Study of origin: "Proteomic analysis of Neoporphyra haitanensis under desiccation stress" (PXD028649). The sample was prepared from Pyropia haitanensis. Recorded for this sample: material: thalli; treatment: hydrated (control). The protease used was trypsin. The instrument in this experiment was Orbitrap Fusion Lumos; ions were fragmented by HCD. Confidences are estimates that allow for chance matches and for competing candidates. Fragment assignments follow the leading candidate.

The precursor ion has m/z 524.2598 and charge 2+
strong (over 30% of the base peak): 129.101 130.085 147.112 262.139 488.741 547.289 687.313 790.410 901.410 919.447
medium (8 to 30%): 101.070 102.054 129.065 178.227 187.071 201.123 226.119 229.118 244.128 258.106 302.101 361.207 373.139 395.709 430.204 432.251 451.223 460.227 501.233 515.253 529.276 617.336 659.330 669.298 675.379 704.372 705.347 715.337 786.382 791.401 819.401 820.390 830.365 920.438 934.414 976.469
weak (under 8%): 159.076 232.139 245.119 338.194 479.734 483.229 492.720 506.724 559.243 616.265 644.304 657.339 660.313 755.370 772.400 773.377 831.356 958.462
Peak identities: 147.112 -> y1 | 262.139 -> y2 | 361.207 -> y3 | 547.289 -> y4 | 675.379 -> y5 | 338.194 -> y5^2 | 790.410 -> y6 | 395.709 -> y6^2 | 919.447 -> y7 | 460.227 -> y7^2 | 976.469 -> y8 | 488.741 -> y8^2 | 129.065 -> b2 | 258.106 -> b3 | 373.139 -> b4 | 501.233 -> b5 | 687.313 -> b6 | 786.382 -> b7 | 901.410 -> b8 | 129.101 -> y1-H2O | 130.085 -> y1-NH3 | 244.128 -> y2-H2O | 529.276 -> y4-H2O | 772.400 -> y6-H2O | 773.377 -> y6-NH3 | 451.223 -> y7-H2O^2 | 958.462 -> y8-H2O | 479.734 -> y8-H2O^2 | 483.229 -> b5-H2O | 669.298 -> b6-H2O | 101.070 -> a2 | 515.253 -> precursor-H2O^2 | 159.076 -> GE-CO internal | 187.071 -> GE internal | 430.204 -> DKW internal | 102.054 -> immonium E
Peptide candidates:
1. AGEDKWVDK [99%]
Formula: C46H70N12O16 | Intensity explained: 73% | Cleavages seen: 8 of 8 | Measured neutral mass: 1046.505 Da | Order taken from the database: none